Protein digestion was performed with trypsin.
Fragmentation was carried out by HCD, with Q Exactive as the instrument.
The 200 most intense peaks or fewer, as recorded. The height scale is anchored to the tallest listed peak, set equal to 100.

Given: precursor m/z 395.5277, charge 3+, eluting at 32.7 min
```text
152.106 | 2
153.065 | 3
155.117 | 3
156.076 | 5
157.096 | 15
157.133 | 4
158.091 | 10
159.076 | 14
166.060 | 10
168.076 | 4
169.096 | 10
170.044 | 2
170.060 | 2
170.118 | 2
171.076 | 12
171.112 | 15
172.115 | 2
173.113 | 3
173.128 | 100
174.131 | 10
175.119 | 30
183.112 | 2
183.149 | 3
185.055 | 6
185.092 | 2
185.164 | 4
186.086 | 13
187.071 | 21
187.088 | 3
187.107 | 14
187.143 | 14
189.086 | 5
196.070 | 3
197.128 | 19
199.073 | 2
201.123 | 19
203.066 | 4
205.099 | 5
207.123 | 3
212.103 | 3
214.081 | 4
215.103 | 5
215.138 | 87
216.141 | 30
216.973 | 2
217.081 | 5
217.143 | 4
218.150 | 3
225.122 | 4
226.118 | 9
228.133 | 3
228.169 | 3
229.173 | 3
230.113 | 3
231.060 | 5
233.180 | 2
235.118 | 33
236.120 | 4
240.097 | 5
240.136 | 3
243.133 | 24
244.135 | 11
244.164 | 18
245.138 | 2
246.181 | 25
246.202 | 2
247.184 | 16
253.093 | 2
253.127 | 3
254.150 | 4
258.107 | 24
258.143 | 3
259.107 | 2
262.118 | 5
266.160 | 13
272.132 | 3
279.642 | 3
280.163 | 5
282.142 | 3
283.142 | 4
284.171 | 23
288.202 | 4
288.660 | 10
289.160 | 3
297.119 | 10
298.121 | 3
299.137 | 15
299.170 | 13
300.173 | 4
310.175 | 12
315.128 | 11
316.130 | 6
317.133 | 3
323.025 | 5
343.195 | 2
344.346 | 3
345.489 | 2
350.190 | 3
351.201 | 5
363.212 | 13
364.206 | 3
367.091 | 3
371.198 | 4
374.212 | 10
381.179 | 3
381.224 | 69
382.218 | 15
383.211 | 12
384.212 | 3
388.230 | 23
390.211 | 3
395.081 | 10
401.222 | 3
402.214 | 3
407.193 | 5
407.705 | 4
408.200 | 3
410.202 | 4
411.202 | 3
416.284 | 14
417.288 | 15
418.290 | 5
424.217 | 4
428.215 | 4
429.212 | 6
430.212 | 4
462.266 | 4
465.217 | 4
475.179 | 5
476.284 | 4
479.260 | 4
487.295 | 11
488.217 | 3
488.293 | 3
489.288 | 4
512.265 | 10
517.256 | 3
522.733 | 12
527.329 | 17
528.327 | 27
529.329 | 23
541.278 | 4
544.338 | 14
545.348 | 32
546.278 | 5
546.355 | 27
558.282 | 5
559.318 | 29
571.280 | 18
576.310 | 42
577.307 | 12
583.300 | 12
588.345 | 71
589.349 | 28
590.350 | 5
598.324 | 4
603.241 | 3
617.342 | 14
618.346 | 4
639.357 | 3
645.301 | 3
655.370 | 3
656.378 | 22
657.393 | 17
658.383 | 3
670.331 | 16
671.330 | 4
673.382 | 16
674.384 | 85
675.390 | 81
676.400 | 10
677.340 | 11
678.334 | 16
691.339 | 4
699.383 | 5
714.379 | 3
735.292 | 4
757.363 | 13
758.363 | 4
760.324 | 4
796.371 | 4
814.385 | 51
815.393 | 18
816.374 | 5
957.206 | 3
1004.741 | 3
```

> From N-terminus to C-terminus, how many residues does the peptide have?
Residue count: 12.

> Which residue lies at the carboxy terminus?
The residue is lysine (K).

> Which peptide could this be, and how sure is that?
* AGEIGSSAMPHK | confident

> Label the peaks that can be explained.
* 381.224 = y3
* 814.385 = y8
* 258.107 = b3
* 284.171 = y2
* 815.393 = y8 isotope
* 670.331 = y6
* 363.212 = y3-H2O
* 266.160 = y2-H2O
* 757.363 = y7
* 583.300 = y5
* 512.265 = y4
* 240.097 = b3-H2O
* 671.330 = y6 isotope
* 428.215 = b5
* 758.363 = y7 isotope
* 410.202 = b5-H2O
* 796.371 = y8-H2O
* 230.113 = a3

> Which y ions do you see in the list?
y2, y3, y4, y5, y6, y7 and y8.

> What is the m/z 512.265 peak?
At m/z 512.265: y4, corresponding to the last 4 residues (MPHK), charge 1+.

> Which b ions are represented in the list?
b3 and b5.